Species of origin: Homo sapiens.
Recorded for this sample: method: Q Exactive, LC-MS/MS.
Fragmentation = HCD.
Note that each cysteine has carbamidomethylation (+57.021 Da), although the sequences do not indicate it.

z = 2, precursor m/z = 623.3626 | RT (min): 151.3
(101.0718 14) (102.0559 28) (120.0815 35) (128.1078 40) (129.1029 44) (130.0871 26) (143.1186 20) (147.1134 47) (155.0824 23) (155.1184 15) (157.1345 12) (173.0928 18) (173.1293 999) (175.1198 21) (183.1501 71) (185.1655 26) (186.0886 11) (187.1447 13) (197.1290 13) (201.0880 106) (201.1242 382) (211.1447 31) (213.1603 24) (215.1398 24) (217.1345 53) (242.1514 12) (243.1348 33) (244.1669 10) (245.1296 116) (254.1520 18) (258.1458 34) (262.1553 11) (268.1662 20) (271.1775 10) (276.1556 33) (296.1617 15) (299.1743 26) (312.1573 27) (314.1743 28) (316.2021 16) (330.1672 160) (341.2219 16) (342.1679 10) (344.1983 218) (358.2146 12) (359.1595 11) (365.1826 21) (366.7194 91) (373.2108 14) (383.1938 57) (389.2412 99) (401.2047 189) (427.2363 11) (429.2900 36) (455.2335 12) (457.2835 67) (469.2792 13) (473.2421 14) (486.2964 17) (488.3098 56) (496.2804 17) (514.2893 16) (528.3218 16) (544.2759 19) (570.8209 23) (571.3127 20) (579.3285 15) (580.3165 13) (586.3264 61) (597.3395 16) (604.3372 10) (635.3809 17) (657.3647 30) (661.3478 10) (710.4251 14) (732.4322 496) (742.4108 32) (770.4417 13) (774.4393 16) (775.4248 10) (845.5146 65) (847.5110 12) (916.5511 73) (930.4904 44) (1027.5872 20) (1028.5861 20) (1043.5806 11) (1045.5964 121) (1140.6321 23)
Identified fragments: y1 +K 147.1134, y2 +E 276.1556, y3 +I 389.2412, y4 +V 488.3098, y5 +F 635.3809, y6 +P 732.4322, y6++ 366.7194, y7 +I 845.5146, y8 +A 916.5511, y9 +E 1045.5964, b2 +SI 201.1242, b3 +E 330.1672, b4 +A 401.2047, b5 +I 514.2893, y1-H2O 129.1029, y1-NH3 130.0871, y2-H2O 258.1458, y9-H2O 1027.5872, b3-H2O 312.1573, b4-H2O 383.1938, b5-H2O 496.2804, a2 173.1293, a4 373.2108, a5 486.2964, internal EA-CO 173.0928, internal IP-CO 183.1501, internal VI-CO 185.1655, internal EA 201.0880, internal IP 211.1447, internal VI 213.1603, internal IE-CO 215.1398, internal PF-CO 217.1345, internal IE 243.1348, internal PF 245.1296, internal IEA-H2O 296.1617, internal IEA 314.1743, internal PFV 344.1983, internal IPF 358.2146, internal IPFV 457.2835, internal PFVIE 586.3264, imm(E) 102.0559, imm(F) 120.0815, y9-H2O 13C 1028.5861
Suggested sequence: SIEAIPFVIEK
ID confidence: very high, 99%
Modifications: none
Calculated mass: 1244.7016 Da
Source protein: 2-hydroxyacyl-CoA lyase 1 (HACL1, Q9UJ83)
Neutral mass: 1244.711 Da